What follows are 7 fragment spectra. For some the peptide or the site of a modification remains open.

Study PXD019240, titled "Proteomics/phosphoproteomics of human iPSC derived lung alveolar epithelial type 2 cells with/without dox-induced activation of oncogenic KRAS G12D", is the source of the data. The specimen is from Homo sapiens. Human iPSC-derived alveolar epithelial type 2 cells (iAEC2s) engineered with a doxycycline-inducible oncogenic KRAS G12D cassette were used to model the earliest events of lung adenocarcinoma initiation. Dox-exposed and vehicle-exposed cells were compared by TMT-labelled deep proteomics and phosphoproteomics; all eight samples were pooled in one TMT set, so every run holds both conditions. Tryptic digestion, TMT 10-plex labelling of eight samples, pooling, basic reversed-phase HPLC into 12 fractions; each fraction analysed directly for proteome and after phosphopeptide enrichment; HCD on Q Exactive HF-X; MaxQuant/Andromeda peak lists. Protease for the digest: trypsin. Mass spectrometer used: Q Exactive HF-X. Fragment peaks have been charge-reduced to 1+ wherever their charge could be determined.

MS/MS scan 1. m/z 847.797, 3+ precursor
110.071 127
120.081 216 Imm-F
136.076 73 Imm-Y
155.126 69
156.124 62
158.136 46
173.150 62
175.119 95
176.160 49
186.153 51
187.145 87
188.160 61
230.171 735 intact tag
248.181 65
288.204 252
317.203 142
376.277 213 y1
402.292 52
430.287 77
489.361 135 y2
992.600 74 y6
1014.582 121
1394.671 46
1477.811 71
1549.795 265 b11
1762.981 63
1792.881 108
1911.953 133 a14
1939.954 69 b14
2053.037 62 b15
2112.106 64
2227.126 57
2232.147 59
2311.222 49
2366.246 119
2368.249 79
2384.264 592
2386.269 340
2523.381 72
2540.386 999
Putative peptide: (tmt)-AVRYEIDNDLMEFNILK(tmt) - 0.60; something else - 0.40

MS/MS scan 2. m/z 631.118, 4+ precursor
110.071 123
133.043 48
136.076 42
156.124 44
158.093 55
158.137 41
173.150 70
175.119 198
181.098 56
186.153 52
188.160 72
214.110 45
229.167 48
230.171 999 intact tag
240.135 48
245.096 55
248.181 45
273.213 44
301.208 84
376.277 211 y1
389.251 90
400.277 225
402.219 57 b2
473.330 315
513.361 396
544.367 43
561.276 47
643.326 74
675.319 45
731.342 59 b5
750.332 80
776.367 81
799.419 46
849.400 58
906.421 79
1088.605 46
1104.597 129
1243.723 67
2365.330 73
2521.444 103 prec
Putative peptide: (tmt)-GDAEEMAQK(tmt)K(tmt)QEIK(tmt) - 0.60; something else - 0.40

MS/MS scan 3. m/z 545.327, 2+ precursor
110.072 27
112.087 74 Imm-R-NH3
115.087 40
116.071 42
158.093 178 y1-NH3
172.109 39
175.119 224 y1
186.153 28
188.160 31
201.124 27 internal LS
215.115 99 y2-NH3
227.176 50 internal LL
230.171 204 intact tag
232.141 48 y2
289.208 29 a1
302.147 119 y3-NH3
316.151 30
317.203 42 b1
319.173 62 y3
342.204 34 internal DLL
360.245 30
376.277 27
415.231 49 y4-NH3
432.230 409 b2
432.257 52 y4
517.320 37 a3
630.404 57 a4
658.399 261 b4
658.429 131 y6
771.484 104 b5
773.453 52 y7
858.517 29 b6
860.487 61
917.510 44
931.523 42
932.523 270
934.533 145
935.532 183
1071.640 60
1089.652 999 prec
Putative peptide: (tmt)-SDLLLSGR - 0.90
Elemental formula: C44[13C]4H85N12[15N]O15; Organism: Homo sapiens

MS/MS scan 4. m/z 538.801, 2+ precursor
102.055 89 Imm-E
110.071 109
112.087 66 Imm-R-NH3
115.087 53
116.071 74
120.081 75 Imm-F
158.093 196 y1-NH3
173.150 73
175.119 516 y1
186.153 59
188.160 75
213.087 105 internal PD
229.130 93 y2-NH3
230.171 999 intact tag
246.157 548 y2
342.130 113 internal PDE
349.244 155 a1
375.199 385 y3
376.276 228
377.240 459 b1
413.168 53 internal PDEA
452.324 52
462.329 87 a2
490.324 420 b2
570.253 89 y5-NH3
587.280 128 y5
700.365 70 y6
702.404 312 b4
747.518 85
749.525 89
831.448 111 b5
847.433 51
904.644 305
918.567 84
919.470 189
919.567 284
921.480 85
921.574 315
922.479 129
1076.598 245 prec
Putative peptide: (tmt)-FLPDEAR - 0.70; something else - 0.30

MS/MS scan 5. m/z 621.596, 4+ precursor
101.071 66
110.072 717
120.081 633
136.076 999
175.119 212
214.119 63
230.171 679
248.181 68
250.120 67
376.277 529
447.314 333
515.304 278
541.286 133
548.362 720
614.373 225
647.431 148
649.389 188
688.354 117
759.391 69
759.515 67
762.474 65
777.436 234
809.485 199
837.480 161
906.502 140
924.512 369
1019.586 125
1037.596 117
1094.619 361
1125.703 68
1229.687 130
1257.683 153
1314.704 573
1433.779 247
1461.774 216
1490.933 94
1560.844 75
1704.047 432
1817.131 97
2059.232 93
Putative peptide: not identified

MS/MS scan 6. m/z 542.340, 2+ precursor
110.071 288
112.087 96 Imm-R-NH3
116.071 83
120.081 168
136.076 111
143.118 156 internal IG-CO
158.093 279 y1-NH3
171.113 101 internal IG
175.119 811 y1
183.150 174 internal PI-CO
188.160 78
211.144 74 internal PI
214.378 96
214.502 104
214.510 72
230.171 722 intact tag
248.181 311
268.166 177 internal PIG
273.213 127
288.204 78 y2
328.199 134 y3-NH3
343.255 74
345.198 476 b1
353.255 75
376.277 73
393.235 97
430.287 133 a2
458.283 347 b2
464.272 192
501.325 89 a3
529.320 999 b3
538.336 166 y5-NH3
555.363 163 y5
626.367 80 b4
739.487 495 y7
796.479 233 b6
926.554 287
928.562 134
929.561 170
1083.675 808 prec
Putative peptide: (tmt)-DLAPIGIR - 0.80; something else - 0.20

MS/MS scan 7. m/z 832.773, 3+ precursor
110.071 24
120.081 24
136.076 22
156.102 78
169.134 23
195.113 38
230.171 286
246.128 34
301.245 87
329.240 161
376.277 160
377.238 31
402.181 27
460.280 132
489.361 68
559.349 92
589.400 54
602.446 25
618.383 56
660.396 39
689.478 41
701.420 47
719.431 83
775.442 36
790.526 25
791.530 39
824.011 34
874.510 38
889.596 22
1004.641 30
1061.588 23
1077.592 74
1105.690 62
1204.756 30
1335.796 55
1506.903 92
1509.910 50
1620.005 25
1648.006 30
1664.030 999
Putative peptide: not identified